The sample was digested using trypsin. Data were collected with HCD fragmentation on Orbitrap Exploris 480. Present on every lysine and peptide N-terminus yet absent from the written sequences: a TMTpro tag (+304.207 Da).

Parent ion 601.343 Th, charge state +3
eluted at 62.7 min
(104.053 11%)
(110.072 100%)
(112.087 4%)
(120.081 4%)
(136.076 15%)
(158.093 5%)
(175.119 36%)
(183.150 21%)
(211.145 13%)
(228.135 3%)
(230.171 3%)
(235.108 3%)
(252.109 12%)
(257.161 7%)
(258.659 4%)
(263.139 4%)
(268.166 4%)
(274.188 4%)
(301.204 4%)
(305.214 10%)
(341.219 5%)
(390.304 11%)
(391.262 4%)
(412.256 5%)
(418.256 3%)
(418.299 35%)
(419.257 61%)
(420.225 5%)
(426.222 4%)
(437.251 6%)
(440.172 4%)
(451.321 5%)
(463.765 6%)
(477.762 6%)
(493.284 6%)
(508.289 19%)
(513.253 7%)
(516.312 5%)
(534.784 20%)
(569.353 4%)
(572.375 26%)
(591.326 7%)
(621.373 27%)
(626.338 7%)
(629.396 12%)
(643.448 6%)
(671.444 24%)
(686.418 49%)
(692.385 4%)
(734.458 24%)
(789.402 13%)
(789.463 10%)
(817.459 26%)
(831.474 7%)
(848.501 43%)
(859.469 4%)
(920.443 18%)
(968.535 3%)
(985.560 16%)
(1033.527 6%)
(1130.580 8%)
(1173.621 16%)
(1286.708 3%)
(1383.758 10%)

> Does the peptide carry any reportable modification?
The answer is no.

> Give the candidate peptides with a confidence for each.
NPLGMHNLLAYVR
Match confidence: confident, 99%

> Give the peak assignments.
175.119 = y1, 274.188 = y2, 437.251 = y3, 508.289 = y4, 621.373 = y5, 734.458 = y6, 848.501 = y7, 985.560 = y8, 493.284 = y8++, 1173.621 = y10, 1286.708 = y11, 1383.758 = y12, 692.385 = y12++, 419.257 = b1, 516.312 = b2, 629.396 = b3, 686.418 = b4, 817.459 = b5, 477.762 = b6++, 534.784 = b7++, 591.326 = b8++, 158.093 = y1-NH3, 257.161 = y2-NH3, 420.225 = y3-NH3, 831.474 = y7-NH3, 968.535 = y8-NH3, 391.262 = a1, 789.463 = a5, 183.150 = PL-CO internal, 211.145 = PL internal, 228.135 = NL internal, 235.108 = AY internal, 252.109 = HN internal, 263.139 = YV internal, 268.166 = PLG internal, 341.219 = NLL internal, 412.256 = NLLA internal, 440.172 = GMHN internal, 104.053 = Imm-M, 110.072 = Imm-H, 112.087 = Imm-R-NH3, 136.076 = Imm-Y, 305.214 = cleaved tag
Probable co-eluting peptide: IPGVPIMYLSNHR/3 at m/z 601.01, with 426.222 = y3, 513.253 = y4, 572.375 = b3, 626.338 = y5, 671.444 = b4, 789.402 = y6, 920.443 = y7, 1033.527 = y8, 1130.580 = y9